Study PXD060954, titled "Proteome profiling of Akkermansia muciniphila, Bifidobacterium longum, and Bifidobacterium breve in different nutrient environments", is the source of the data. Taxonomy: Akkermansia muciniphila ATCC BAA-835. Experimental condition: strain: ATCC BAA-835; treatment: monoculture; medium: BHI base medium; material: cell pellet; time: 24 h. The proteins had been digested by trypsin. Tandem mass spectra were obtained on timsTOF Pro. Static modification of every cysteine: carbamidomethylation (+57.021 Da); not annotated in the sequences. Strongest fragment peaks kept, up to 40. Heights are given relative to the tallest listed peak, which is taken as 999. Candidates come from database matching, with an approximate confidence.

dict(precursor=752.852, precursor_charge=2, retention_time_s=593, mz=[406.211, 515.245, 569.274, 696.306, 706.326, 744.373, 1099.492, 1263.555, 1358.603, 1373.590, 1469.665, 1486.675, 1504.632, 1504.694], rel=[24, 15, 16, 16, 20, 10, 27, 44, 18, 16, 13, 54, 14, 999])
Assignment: LQSADHFHYMQK - firm
Modifications: none; Molecular formula: C67H97N19O19S; Monoisotopic mass: 1503.6929 Da; Intensity explained: 93%; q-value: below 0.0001; Taxon: Akkermansia muciniphila; Measured neutral mass: 1503.689 Da
Labelled peaks: y3 at 406.211, b5 at 515.245, y4 at 569.274, y11^2+ at 696.306, y5 at 706.326, b9 at 1099.492, y10 at 1263.555, b11 at 1358.603, y11-18 at 1373.590, p at 1504.694